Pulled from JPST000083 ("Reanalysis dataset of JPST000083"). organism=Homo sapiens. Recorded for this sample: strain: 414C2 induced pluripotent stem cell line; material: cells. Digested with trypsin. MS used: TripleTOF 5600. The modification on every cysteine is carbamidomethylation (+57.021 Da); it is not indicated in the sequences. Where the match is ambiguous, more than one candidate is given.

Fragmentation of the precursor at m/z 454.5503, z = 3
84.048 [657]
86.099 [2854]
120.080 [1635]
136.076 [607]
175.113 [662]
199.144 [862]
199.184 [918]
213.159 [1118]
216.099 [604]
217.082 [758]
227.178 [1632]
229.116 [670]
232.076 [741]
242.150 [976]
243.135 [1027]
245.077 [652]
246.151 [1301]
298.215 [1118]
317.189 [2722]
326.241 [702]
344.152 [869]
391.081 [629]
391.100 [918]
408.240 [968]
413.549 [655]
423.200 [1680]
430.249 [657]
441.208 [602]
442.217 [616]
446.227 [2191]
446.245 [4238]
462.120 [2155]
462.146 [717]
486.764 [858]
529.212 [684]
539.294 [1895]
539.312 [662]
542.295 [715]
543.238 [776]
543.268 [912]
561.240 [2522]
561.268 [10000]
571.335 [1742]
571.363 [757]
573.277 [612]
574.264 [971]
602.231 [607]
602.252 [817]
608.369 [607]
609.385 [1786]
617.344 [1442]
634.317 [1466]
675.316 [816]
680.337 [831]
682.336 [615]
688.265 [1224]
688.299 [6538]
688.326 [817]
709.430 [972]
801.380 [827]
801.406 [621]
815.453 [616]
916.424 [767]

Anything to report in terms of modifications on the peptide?
Negative.

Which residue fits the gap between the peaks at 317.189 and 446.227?
The spacing of 129.038 matches glutamate (E), whose residue mass is 129.043.

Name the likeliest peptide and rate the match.
ILACDDLDEAAR
Confidence: very strong, 99%
Alternatives: n/a

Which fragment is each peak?
86.099 = imm L/I | 199.184 = a2 | 227.178 = b2 | 246.151 = y2 | 298.215 = b3 | 317.189 = y3 | 446.227 = y4 | 561.268 = y5 | 573.277 = b5 | 688.299 = b6 | 801.380 = b7 | 916.424 = b8